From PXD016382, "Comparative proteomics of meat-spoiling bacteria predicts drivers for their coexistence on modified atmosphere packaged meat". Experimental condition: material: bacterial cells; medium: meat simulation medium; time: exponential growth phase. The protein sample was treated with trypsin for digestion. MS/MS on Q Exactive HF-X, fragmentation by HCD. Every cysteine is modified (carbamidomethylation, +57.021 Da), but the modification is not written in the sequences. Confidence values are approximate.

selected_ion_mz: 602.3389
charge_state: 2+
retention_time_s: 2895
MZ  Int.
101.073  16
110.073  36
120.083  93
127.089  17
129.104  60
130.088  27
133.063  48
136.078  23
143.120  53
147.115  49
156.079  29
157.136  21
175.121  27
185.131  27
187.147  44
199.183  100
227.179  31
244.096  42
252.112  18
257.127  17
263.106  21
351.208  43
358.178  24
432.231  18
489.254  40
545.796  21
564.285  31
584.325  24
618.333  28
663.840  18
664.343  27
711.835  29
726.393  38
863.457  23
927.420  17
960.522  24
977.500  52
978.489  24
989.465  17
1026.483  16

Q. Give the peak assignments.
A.
y(1): 147.12
y(3): 351.21
y(6): 726.39
y(7): 863.46
y(7) 2+: 432.23
y(8): 977.50
y(8) 2+: 489.25
y(9) 2+: 545.80
b(2): 227.18
y(1)-H2O: 129.10
y(1)-NH3: 130.09
a(2): 199.18
int(NH): 252.11
H immonium: 110.07
F immonium: 120.08

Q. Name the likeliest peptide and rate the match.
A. IINHFLDGFK, 99%

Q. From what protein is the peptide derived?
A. Oligopeptidase F (pepF, A0A1D2KUE0, Brochothrix thermosphacta), residues 446 to 455.